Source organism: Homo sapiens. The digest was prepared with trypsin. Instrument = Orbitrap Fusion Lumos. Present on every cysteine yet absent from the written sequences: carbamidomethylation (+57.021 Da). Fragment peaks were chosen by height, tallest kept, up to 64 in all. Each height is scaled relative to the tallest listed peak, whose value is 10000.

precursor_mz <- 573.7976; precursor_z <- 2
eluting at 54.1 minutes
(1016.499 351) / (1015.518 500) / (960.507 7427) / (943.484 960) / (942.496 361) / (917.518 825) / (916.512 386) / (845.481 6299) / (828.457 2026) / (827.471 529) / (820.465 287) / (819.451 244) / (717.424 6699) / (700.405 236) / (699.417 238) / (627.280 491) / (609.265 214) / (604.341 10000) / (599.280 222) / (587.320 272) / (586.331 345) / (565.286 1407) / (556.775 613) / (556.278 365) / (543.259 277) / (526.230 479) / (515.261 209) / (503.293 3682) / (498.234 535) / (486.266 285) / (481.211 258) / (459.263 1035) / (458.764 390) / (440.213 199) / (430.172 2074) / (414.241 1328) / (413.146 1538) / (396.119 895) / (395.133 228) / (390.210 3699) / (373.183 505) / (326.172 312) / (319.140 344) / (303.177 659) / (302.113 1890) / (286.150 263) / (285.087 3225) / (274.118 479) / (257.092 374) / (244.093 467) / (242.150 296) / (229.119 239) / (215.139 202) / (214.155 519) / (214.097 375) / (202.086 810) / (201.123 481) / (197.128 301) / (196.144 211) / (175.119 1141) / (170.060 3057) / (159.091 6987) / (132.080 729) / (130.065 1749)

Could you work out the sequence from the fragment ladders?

Precursor m/z 573.7976 at 2+ works out to 1145.581 Da neutral mass.

The y ions, taken from the C-terminus, build up from water plus a proton (19.018):
y1 175.119: +156.101 = R
y2 303.177: +128.058 = Q
y3 390.210: +87.033 = S
y4 503.293: +113.083 = L/I
y5 604.341: +101.048 = T
y6 717.424: +113.083 = L/I
y7 845.481: +128.057 = Q
y8 960.507: +115.026 = D
MH+ - last y ion: 186.08 = W

The b series goes from the N-terminus, and its starting value is a proton (1.007):
b2 302.113: +301.106 = perhaps D + W (order unknown)
b3 430.172: +128.059 = Q
b4 543.259: +113.087 = L/I

WDQLTLSQR matches; calculated mass 1145.583 Da. The steps do not tell L from I, so the letters chosen there are not shown by the ladders.

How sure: very strong
Assigned peaks: {"175.119": "y1", "303.177": "y2", "390.210": "y3", "503.293": "y4", "604.341": "y5", "717.424": "y6", "845.481": "y7", "960.507": "y8", "302.113": "b2", "430.172": "b3", "543.259": "b4", "286.150": "y2-NH3", "373.183": "y3-NH3", "486.266": "y4-NH3", "586.331": "y5-H2O", "587.320": "y5-NH3", "699.417": "y6-H2O", "700.405": "y6-NH3", "827.471": "y7-H2O", "828.457": "y7-NH3", "414.241": "y7-H2O++", "942.496": "y8-H2O", "943.484": "y8-NH3", "413.146": "b3-NH3", "526.230": "b4-NH3", "627.280": "b5-NH3", "274.118": "a2", "515.261": "a4", "565.286": "prec-NH3++", "197.128": "internal LT-H2O", "201.123": "internal LS", "214.155": "internal QL-CO", "215.139": "internal LT", "242.150": "internal QL", "244.093": "internal DQ", "159.091": "immonium W"}